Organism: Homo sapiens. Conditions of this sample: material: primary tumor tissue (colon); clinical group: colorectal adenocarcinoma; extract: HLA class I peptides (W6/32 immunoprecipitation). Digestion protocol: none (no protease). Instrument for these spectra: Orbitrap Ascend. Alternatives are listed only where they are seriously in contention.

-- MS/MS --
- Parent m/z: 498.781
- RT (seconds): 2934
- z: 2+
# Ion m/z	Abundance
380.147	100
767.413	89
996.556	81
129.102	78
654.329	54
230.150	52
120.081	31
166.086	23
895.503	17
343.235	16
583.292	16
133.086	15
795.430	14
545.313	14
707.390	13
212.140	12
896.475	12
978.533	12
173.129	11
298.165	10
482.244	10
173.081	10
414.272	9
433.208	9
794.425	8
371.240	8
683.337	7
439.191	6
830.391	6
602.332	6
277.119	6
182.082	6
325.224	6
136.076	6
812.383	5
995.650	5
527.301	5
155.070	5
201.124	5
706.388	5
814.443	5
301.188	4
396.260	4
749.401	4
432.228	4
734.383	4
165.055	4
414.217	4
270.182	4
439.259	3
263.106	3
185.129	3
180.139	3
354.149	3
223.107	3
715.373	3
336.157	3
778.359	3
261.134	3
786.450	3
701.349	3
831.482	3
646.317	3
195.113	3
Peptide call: TKIATKMGF
Reliability: 99%
Bonds covered: 8 of 8
Protein: Lysine-specific demethylase 5B (KDM5B, Q9UGL1)
Residues: 153-161
Species: Homo sapiens
Measured neutral mass: 995.547 Da
Peaks accounted for:
166.086 → y(1)
223.107 → y(2)
354.149 → y(3)
482.244 → y(4)
583.292 → y(5)
654.329 → y(6)
767.413 → y(7)
895.503 → y(8)
230.150 → b(2)
343.235 → b(3)
414.272 → b(4)
831.482 → b(8)
749.401 → y(7)-H2O
212.140 → b(2)-H2O
325.224 → b(3)-H2O
396.260 → b(4)-H2O
814.443 → b(8)-NH3
996.556 → precursor
185.129 → internal IA
301.188 → internal ATK
432.228 → internal ATKM
120.081 → Imm-F